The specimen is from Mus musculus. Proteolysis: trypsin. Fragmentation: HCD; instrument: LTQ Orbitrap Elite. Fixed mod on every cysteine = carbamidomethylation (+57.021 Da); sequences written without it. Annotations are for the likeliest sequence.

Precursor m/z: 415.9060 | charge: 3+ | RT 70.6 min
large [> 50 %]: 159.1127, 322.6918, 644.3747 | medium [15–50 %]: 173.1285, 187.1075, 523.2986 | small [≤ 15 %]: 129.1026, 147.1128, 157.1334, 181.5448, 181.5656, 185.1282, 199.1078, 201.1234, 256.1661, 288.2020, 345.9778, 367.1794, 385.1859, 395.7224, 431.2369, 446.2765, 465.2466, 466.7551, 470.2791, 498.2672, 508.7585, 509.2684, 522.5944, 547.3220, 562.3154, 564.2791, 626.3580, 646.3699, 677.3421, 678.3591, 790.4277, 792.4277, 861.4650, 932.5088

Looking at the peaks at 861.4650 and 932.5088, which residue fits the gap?
Difference 71.0438, in line with alanine (A) (residue mass 71.0371).

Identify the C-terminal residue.
It is lysine (K).

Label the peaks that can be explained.
| m/z | ion |
|---|---|
| 173.1285 | a2 |
| 523.2986 | y10++ |
| 201.1234 | b2 |
| 677.3421 | y6 |
| 861.4650 | y8 |
| 466.7551 | y9++ |
| 431.2369 | y8++ |
| 790.4277 | y7 |
| 256.1661 | internal LAA |
| 147.1128 | y1 |
| 129.1026 | y1-H2O |
| 932.5088 | y9 |
| 395.7224 | y7++ |
| 562.3154 | y5 |

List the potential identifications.
SILAAIDEASKK
Conf.: 99%

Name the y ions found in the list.
y1, y5, y6, y7, y8, y9 and y10.